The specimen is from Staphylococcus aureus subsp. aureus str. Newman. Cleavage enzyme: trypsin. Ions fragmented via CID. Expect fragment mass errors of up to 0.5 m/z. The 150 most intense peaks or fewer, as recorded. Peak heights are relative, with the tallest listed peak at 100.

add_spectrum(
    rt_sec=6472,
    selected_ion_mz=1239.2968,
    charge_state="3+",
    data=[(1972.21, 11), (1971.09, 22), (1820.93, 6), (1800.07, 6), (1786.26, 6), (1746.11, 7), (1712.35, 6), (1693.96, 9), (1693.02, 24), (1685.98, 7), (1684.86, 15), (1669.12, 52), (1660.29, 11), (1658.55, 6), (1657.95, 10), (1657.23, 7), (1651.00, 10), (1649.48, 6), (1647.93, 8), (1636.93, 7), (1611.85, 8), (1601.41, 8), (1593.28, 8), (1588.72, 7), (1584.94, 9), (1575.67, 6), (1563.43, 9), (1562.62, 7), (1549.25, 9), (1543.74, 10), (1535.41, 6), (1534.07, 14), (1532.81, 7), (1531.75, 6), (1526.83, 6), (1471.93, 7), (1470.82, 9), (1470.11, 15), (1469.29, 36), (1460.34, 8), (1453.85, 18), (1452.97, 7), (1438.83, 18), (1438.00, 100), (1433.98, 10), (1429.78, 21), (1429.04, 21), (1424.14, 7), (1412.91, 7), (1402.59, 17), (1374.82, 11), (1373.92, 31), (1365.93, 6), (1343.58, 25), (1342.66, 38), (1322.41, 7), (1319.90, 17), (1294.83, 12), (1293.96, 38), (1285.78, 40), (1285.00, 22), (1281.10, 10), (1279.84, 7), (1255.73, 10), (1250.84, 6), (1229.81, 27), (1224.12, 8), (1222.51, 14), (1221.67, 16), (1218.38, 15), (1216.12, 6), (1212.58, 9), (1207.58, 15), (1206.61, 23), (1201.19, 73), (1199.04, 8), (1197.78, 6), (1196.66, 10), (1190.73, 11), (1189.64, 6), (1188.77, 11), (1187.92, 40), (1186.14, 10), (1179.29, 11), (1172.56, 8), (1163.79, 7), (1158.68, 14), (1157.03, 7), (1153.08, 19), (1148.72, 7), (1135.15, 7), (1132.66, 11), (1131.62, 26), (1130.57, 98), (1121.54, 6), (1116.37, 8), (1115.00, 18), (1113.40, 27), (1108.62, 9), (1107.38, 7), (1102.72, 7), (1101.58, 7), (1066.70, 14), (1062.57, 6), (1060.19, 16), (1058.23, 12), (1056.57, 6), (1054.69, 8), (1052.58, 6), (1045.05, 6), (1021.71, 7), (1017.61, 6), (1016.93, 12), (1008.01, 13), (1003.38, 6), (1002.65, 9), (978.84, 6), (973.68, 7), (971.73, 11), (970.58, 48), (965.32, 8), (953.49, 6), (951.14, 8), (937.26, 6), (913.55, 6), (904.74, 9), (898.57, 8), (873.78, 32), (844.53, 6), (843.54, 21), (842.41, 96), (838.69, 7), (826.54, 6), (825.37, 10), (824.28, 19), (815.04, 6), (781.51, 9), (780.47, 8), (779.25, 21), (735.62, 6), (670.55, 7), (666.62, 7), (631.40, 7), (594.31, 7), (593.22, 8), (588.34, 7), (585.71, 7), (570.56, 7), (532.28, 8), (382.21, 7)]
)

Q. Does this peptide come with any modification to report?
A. Yes, it is modified: carbamidomethylation on C25.

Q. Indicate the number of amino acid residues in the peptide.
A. 35 amino acid residues.

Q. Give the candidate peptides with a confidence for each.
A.
- DKHPDADKLSVLNVNVGNDTLQIVC(+57.02)GAPNVEAGQK (firm, 99%)

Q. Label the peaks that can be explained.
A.
532.28 → y5
631.40 → y6
842.41 → y8
913.55 → y9
970.58 → y10
1130.57 → y11
1229.81 → y12
1342.66 → y13
1470.82 → y14
1684.86 → y16
1800.07 → y17
1971.09 → y19
1199.04 → y23^2
1255.73 → y24^2
1469.29 → y28^2
1526.83 → y29^2
1562.62 → y30^2
1201.19 → y34^3
593.22 → b5
779.25 → b7
1206.61 → b11
1319.90 → b12
1532.81 → b14
1746.11 → b16
873.78 → b16^2
1016.93 → b19^2
1187.92 → b22^2
1293.96 → b24^2
1373.92 → b25^2
1402.59 → b26^2
1438.00 → b27^2
1543.74 → b29^2
1693.02 → b32^2
1212.58 → y12-17
1058.23 → b20-18^2
843.54 → y8+i
971.73 → y10+i
1131.62 → y11+i
1207.58 → b11+i
1343.58 → y13+i
1471.93 → y14+i
1685.98 → y16+i
1972.21 → y19+i

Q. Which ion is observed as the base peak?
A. The identity of the m/z 1438.00 peak is b27^2: the first 27 residues (DKHPDADKLSVLNVNVGNDTLQIVCGA), charge 2+.

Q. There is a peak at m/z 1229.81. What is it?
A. m/z 1229.81 represents y12, namely the last 12 residues (VCGAPNVEAGQK), charge 1+.

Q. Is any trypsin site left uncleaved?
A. 2: after K2 and K8.

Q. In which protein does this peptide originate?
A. Uncharacterized protein (NWMN_1635, A0A0H3KDC8), residues 102 to 136.